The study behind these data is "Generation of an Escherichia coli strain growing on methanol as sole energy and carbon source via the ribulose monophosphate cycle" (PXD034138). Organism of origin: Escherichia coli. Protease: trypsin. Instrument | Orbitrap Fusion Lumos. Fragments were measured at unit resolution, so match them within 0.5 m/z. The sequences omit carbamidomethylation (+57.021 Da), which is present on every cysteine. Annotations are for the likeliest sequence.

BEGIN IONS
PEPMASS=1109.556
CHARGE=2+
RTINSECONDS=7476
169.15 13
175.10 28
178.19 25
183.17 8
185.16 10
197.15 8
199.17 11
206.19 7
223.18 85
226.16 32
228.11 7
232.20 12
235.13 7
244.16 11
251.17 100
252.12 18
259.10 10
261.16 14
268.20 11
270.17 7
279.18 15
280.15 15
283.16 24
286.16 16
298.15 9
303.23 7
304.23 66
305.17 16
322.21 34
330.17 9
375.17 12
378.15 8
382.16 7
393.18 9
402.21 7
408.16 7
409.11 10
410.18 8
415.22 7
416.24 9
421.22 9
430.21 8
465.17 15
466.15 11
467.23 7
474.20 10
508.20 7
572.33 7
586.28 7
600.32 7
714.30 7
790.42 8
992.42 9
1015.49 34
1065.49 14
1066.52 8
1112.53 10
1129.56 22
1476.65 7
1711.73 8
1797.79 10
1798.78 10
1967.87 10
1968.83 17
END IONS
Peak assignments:
y1: 175.10
y2: 303.23
y3: 416.24
y5: 586.28
y7: 790.42
y9: 1015.49
y10: 1129.56
y13: 1476.65
y16: 1797.79
y18: 1967.87
b2: 251.17
b3: 322.21
b4: 421.22
b5: 508.20
y2-NH3: 286.16
y10-NH3: 1112.53
b3-H2O: 304.23
a2: 223.18
a4: 393.18
a7: 714.30
y16 13C: 1798.78
Proposed peptide: HLAVSSFSMENPQGFGLLQR
Est. probability: 99%
Mods: none
Theoretical neutral mass: 2217.1001 Da
Share of listed intensity explained: 51%
Cleavages seen: 12 of 19
Source protein: Glucans biosynthesis protein G (mdoG, P67556)
Location: 296-315
Species: Escherichia coli
Observed mass: 2217.097 Da
Residues the ladder does not order: H1-L2, S6-F7, S8-E10, P12-Q13, G14-F15, G16-L17